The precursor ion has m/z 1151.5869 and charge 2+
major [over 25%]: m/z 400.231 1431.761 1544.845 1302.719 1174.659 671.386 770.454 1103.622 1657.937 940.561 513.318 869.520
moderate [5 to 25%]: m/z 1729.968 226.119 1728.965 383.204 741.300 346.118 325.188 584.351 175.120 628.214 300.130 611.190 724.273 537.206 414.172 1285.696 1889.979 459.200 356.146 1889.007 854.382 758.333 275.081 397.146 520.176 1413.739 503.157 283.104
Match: NGQNC(+57.02)ALLEQAYAVVSALPQR - 99%
Modified residues: carbamidomethylation on C5
Molecular formula: C98H160N30O32S
Calculated monoisotopic mass: 2301.1536 Da
Precursor mass error: +2.5 ppm
Explained intensity: 91%
Cleavages seen: 17 of 20
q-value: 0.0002
Peak assignments: 175.120 -> y1, 226.119 -> int PQ, 275.081 -> int NC(+57.02), 283.104 -> b3-NH3, 300.130 -> b3, 346.118 -> int NC(+57.02)A, 383.204 -> y3-NH3, 397.146 -> b4-NH3, 400.231 -> y3, 414.172 -> b4, 459.200 -> int NC(+57.02)AL, 513.318 -> y4, 584.351 -> y5, 628.214 -> b6-NH3, 671.386 -> y6, 741.300 -> b7-NH3, 758.333 -> b7, 770.454 -> y7, 854.382 -> b8-NH3, 869.520 -> y8, 940.561 -> y9, 1103.622 -> y10, 1174.659 -> y11, 1285.696 -> y12-NH3, 1302.719 -> y12, 1413.739 -> y13-H2O, 1431.761 -> y13, 1544.845 -> y14, 1657.937 -> y15, 1728.965 -> y16, 1729.968 -> y16 M+1, 1889.007 -> y17

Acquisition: Species sampled: Sus scrofa domesticus. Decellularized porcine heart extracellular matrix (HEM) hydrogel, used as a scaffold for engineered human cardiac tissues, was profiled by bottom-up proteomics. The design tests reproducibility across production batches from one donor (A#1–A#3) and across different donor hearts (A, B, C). Sample details: material: decellularized heart extracellular matrix hydrogel. Digestion: trypsin. Which instrument and fragmentation? Q Exactive HF and HCD.